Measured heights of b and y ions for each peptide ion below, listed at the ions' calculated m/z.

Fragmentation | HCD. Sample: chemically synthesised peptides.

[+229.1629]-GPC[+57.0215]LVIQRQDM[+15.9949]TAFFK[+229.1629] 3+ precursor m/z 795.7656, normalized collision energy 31
997.570 <91> [b7+],
989.533 <272> [y6+],
869.512 <182> [b6+],
842.497 <91> [y5+],
756.428 <272> [b5+],
741.450 <363> [y4+],
698.882 <999> [b10++],
670.413 <182> [y3+],
657.359 <91> [b4+],
577.339 <91> [b8++],
523.344 <182> [y2+],
376.276 <454> [y1+],
287.192 <182> [b1+]

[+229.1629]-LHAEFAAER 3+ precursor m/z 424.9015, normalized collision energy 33
793.384 <120> [y7+],
722.347 <270> [y6+],
680.393 <120> [b4+],
593.304 <609> [y5+],
551.350 <160> [b3+],
480.313 <649> [b2+],
449.753 <50> [b6++],
446.236 <509> [y4+],
414.234 <100> [b5++],
375.199 <280> [y3+],
343.254 <569> [b1+],
340.700 <460> [b4++],
304.162 <60> [y2+],
276.179 <290> [b3++],
240.660 <999> [b2++],
175.119 <290> [y1+]

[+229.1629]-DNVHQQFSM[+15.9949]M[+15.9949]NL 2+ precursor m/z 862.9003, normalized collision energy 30
1332.620 <40> [b9+],
1185.585 <202> [b8+],
1098.553 <494> [b7+],
1030.433 <30> [y8+],
951.485 <656> [b6+],
902.375 <30> [y7+],
823.426 <757> [b5+],
797.353 <373> [b11++],
740.332 <333> [b10++],
695.367 <999> [b4+],
690.805 <20> [y11++],
666.814 <464> [b9++],
627.248 <121> [y5+],
593.296 <414> [b8++],
558.308 <605> [b3+],
549.780 <596> [b7++],
540.216 <131> [y4+],
476.246 <717> [b6++],
459.240 <212> [b2+],
393.180 <242> [y3+],
345.197 <232> [b1+],
246.145 <81> [y2+]